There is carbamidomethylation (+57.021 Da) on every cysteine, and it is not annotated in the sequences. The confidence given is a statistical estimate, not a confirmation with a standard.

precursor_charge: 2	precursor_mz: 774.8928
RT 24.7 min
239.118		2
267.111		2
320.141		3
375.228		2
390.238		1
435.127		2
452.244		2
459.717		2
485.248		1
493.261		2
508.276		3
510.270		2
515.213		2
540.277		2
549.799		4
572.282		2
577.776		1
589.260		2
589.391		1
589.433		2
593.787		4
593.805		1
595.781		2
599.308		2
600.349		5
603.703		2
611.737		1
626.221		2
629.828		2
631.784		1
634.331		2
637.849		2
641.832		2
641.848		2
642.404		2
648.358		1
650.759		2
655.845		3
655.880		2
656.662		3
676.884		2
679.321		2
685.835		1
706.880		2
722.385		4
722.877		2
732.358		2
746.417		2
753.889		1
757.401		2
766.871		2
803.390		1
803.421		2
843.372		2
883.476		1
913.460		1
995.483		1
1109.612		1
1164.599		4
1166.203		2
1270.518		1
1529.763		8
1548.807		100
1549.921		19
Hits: {"HEALSQHISELER": 0.90}
Formula: C65H105N21O23
Monoisotopic mass: 1547.7692 Da
Precursor error: +1.2 ppm
Matched intensity: 5%
Cleavages seen: 3 of 12
Observed mass: 1547.771 Da
Order not fixed by the main ion series: H1-E2, A3-Q6, I8-R13
Fragment ions:
239.118		2 a2
267.111		2 b2
320.141		3 b3-H2O
375.228		2 ?
390.238		1 ?
435.127		2 ?
452.244		2 ?
459.717		2 ?
485.248		1 ?
493.261		2 ?
508.276		3 ?
510.270		2 ?
515.213		2 ?
540.277		2 ?
549.799		4 ?
572.282		2 ?
577.776		1 ?
589.260		2 ?
589.391		1 ?
589.433		2 ?
593.787		4 ?
593.805		1 ?
595.781		2 ?
599.308		2 ?
600.349		5 ?
603.703		2 ?
611.737		1 ?
626.221		2 ?
629.828		2 ?
631.784		1 ?
634.331		2 ?
637.849		2 ?
641.832		2 ?
641.848		2 y11++
642.404		2 ?
648.358		1 ?
650.759		2 ?
655.845		3 ?
655.880		2 ?
656.662		3 ?
676.884		2 ?
679.321		2 ?
685.835		1 ?
706.880		2 ?
722.385		4 ?
722.877		2 ?
732.358		2 ?
746.417		2 y6
753.889		1 ?
757.401		2 ?
766.871		2 ?
803.390		1 b7
803.421		2 ?
843.372		2 ?
883.476		1 y7
913.460		1 ?
995.483		1 ?
1109.612		1 ?
1164.599		4 ?
1166.203		2 ?
1270.518		1 ?
1529.763		8 ?
1548.807		100 ?
1549.921		19 ?

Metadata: The sample was sourced from Arabidopsis thaliana. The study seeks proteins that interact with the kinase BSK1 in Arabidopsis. Recorded for this sample: material: seedlings; time: 10 days; extract: anti-GFP immunoprecipitation. Proteins were subjected to digestion with trypsin. The instrument in this experiment was timsTOF Pro; ions were fragmented by CID.